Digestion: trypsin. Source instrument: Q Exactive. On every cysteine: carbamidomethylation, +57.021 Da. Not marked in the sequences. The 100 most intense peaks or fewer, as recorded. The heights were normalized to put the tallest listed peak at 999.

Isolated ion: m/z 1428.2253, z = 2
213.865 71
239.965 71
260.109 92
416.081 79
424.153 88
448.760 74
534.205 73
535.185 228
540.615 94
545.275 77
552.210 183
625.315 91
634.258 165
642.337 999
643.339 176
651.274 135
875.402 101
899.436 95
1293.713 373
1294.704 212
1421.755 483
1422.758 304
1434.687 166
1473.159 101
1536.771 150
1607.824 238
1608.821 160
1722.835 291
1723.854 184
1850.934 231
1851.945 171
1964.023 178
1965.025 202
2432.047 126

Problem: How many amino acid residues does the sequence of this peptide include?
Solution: The peptide is 25 residues long.

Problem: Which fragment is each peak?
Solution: y4 (545.275), y5 (642.337), y7 (899.436), y11 (1293.713), y13 (1421.755), y14 (1536.771), y15 (1607.824), y16 (1722.835), y17 (1850.934), y18 (1964.023), b2 (260.109), b4 (552.210), b5 (651.274), b12 (1434.687), y5-NH3 (625.315), b4-H2O (534.205), b4-NH3 (535.185), b5-NH3 (634.258), b7-NH3 (875.402), internal MYE (424.153), y5+i (643.339), y13+i (1422.758), y15+i (1608.821), y17+i (1851.945), y18+i (1965.025)

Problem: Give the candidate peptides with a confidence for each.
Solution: QMYEVQILKDADGAPALLQEPPSWR - secure, 99%

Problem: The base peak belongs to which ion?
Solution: Assignment for m/z 642.337: y5, i.e. the last 5 residues (PPSWR), charge 1+.

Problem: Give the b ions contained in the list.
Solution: b2, b4, b5 and b12.

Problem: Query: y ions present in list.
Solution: y4, y5, y7, y11, y13, y14, y15, y16, y17 and y18.

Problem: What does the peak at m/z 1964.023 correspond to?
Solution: The peak at m/z 1964.023 is the ion y18, which here means the last 18 residues (LKDADGAPALLQEPPSWR), charge 1+.